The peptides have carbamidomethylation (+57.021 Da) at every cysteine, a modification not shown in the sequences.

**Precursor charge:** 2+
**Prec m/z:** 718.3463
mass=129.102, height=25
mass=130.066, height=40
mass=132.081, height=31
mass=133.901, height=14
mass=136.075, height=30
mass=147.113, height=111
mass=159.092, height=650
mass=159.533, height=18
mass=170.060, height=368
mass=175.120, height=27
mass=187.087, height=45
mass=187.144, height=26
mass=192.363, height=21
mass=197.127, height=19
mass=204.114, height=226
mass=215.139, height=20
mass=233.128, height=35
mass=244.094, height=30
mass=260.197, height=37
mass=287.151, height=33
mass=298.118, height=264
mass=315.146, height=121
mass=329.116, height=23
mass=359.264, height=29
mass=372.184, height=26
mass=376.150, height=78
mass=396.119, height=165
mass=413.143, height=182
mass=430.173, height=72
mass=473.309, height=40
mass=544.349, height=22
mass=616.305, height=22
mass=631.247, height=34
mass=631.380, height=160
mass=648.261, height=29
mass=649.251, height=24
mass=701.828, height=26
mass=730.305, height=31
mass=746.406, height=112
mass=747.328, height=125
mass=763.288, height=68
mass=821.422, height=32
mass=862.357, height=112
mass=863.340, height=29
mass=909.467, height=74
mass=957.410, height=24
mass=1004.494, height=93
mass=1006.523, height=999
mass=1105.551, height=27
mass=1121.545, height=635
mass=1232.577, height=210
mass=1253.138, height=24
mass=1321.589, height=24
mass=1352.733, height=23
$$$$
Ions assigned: 147.113 is y1 +K; 260.197 is y2 +I; 359.264 is y3 +V; 473.309 is y4 +N; 544.349 is y5 +A; 631.380 is y6 +S; 746.406 is y7 +D; 909.467 is y8 +Y; 1006.523 is y9 +P; 1121.545 is y10 +D; 315.146 is b2 +WQ; 430.173 is b3 +D; 129.102 is y1-18; 1232.577 is y11-17; 616.305 is y11-18^2+; 298.118 is b2-17; 413.143 is b3-17; 287.151 is a2; 244.094 is int. QD; 376.150 is int. DPY; 648.261 is int. PYDSAN; 136.075 is immonium Y; 159.092 is immonium W
First choice: WQDPYDSANVIK [0.99]
Monoisotopic mass: 1434.6779 Da | Precursor error: +0.1 ppm | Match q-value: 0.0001 | From protein: 39S ribosomal protein L13, mitochondrial (LOC113504948, A0A7E5WSJ0) | Species: Trichoplusia ni | Neutral mass: 1434.678 Da | Stretches of unproven order: W1-Q2

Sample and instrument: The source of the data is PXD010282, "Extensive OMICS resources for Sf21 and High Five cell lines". The study covers Spodoptera frugiperda and Trichoplusia ni. Sample details: strain: High Five; material: cells; extract: tryptic peptides, high pH reversed-phase prefractionated; method: MaxQuant Andromeda peak list, HCD FTMS. The protease here was trypsin. Fragments with a clear isotope pattern were recalculated as singly charged ions.